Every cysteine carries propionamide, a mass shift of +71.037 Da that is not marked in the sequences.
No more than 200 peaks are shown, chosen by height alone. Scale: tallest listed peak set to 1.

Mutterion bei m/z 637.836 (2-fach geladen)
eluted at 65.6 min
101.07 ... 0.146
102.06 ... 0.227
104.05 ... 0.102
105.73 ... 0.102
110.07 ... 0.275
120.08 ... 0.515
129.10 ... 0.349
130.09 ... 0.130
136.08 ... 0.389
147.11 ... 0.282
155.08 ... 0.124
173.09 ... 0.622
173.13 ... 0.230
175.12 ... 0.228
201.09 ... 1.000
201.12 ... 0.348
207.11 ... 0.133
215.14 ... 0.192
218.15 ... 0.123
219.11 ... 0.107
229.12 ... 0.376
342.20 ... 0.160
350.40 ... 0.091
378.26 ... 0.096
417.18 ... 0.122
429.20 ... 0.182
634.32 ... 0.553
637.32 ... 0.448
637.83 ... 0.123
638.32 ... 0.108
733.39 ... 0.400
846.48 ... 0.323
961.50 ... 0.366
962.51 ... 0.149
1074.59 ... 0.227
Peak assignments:
* 147.11 = y1 +K
* 218.15 = y2 +A
* 634.32 = y5 +CEL
* 733.39 = y6 +V
* 846.48 = y7 +L
* 961.50 = y8 +D
* 1074.59 = y9 +I
* 201.09 = b2 +AE
* 429.20 = b4 +ID
* 129.10 = y1-H2O
* 130.09 = y1-NH3
* 201.12 = y2-NH3
* 173.09 = a2
* 229.12 = internal ID
* 342.20 = internal IDL
* 417.18 = internal CEL
* 102.06 = imm(E)
* 962.51 = y8+i
Top candidate: AEIDLVCELAK
Estimated probability: 99%
Not ruled out: none in contention
Molecular formula: C55H95N13O19S
Share of listed intensity explained: 64%
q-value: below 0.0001
Protein match: Monofunctional C1-tetrahydrofolate synthase, mitochondrial (MTHFD1L, Q0VCR7)
Protein positions: 805-815
Observed mass: 1273.657 Da
Order taken from the database: A1-E2, C7-L9

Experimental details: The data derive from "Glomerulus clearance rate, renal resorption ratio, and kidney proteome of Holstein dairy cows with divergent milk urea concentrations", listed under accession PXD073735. The specimen is from Bos taurus. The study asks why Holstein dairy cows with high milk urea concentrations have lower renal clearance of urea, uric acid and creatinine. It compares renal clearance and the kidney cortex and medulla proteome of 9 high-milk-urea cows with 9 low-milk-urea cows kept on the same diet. Conditions of this sample: strain: German Holstein; material: kidney cortex and medulla; medium: total mixed ration, 15% crude protein. Digestion was done with trypsin. The mass spectrometer used for acquisition was Q Exactive HF.